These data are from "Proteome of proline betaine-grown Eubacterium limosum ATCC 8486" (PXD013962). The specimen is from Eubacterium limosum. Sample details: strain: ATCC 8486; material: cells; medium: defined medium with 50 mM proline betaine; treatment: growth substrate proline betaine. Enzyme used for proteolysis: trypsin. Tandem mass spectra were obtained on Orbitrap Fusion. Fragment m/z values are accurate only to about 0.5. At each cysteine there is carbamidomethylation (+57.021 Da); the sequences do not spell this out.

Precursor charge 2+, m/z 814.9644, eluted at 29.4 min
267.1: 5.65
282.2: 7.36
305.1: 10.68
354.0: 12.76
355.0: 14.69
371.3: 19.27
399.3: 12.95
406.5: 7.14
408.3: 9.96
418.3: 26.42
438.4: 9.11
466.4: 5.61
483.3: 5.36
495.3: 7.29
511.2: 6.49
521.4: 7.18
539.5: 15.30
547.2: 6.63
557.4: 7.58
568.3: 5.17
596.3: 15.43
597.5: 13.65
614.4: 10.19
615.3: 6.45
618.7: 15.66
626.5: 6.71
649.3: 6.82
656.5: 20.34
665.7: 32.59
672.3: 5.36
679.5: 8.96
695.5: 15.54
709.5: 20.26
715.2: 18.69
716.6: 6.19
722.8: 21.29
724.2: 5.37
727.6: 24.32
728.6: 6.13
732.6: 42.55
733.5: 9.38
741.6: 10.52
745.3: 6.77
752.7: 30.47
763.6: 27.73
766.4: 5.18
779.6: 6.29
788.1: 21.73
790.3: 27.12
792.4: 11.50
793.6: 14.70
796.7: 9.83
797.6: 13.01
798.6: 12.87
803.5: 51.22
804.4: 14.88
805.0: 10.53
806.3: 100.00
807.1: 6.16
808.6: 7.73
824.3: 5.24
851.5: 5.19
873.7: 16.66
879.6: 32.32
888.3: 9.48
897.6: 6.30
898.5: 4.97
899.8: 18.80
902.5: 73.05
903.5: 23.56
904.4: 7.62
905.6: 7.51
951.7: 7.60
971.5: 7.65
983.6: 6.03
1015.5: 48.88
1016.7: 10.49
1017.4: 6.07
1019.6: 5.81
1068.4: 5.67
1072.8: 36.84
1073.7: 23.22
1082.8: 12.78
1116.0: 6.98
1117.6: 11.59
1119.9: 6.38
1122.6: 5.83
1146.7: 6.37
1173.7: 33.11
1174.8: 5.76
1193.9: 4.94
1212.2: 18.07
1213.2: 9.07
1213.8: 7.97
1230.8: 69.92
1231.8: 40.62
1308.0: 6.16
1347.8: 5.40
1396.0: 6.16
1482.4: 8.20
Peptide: LSVVGTGIVANAEIASK
Certainty: confident
Theoretical neutral mass: 1627.9145 Da | Matched intensity: 58% | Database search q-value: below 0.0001 | Measured neutral mass: 1627.914 Da | Order taken from the database: L1-S2, N11-A12, A15-K17
Explained peaks: 282.2 b_3-H2O, 305.1 y_3, 371.3 a_4, 399.3 b_4, 418.3 y_4, 438.4 b_5-H2O, 539.5 b_6-H2O, 547.2 y_5, 557.4 b_6, 614.4 b_7, 656.5 y_14-H2O²⁺, 665.7 y_14²⁺, 709.5 b_8-H2O, 715.2 y_15²⁺, 727.6 b_8, 728.6 b_8 isotope, 732.6 y_7, 733.5 y_7 isotope, 803.5 y_8, 804.4 y_8 isotope, 806.3 prec-H2O²⁺, 808.6 b_9-H2O, 879.6 b_10-H2O, 897.6 b_10, 902.5 y_9, 903.5 y_9 isotope, 983.6 a_11, 1015.5 y_10, 1016.7 y_10 isotope, 1072.8 y_11, 1073.7 y_11 isotope, 1082.8 b_12, 1173.7 y_12, 1174.8 y_12 isotope, 1230.8 y_13, 1231.8 y_13 isotope